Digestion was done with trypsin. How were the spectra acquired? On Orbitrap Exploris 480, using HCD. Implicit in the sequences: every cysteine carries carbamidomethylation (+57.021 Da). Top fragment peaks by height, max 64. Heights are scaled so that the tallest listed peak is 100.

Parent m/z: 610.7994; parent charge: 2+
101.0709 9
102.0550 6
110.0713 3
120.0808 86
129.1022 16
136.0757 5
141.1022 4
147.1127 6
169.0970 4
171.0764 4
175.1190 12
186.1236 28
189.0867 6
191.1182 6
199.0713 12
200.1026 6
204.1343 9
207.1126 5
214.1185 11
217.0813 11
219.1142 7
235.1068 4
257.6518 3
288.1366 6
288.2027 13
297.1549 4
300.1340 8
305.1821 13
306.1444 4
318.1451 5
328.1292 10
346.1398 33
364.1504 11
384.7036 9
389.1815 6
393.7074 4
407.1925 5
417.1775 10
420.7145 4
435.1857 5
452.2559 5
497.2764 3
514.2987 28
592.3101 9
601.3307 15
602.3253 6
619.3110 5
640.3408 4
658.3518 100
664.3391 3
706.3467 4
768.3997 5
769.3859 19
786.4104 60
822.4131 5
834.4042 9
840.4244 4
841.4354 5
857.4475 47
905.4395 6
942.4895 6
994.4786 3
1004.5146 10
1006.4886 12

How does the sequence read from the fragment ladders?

Precursor m/z 610.7994 at 2+ works out to 1219.584 Da neutral mass.

From the C-terminus, the y series, with water plus one proton (19.018) as its origin:
y1 175.1190: +156.1012 = R
y2 288.2027: +113.0837 = L/I
y4 514.2987: +226.0960 = tentatively E + P, order unknown
y5 601.3307: +87.0320 = S
y6 658.3518: +57.0211 = G
y7 786.4104: +128.0586 = Q
y8 857.4475: +71.0371 = A
y9 1004.5146: +147.0671 = F
The last y ion falls 216.08 short of MH+, which corresponds to tentatively D + T, or E + S, order unknown

b series from the N-terminal end, starting value H+ (1.007):
b2 217.0813: +216.0740 = tentatively D + T, or E + S, order unknown
b3 364.1504: +147.0691 = F
b4 435.1857: +71.0353 = A

Result: [gap 216.0740]FAQGS[gap 226.0960]LR, incomplete where a mass is shown. Leu and Ile weigh the same, so both are written L.

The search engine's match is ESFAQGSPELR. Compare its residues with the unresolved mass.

ES accounts for the 216.0740 gap (calc. 216.075).
PE accounts for the 226.0960 gap (calc. 226.095).
Whole peptide: calculated 1219.583 Da, measured 1219.584.

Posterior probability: 99%
What each peak is: imm(Q) = 101.0709 | a1 = 102.0550 | imm(F) = 120.0808 | y1 = 175.1190 | a2 = 189.0867 | internal FA-CO = 191.1182 | b2-H2O = 199.0713 | internal AQ = 200.1026 | internal SF-CO = 207.1126 | b2 = 217.0813 | internal FA = 219.1142 | internal SF = 235.1068 | internal SFA-H2O = 288.1366 | y2 = 288.2027 | internal SFA = 306.1444 | b3-H2O = 346.1398 | b3 = 364.1504 | y7-H2O²⁺ = 384.7036 | y7²⁺ = 393.7074 | a4 = 407.1925 | b4-H2O = 417.1775 | y8-NH3²⁺ = 420.7145 | b4 = 435.1857 | y4-NH3 = 497.2764 | y4 = 514.2987 | y5 = 601.3307 | y6-H2O = 640.3408 | y6 = 658.3518 | y7-H2O = 768.3997 | y7-NH3 = 769.3859 | y7 = 786.4104 | y8-NH3 = 840.4244 | y8-NH3 13C = 841.4354 | y8 = 857.4475 | y9 = 1004.5146
Likely co-fragmented peptide: NVTAGASPM[+15.9949]DIK [z=2] - y1 = 147.1127 | b2 = 214.1185 | y5 = 619.3110 | y6 = 706.3467 | y8 = 834.4042 | y9 = 905.4395 | y10 = 1006.4886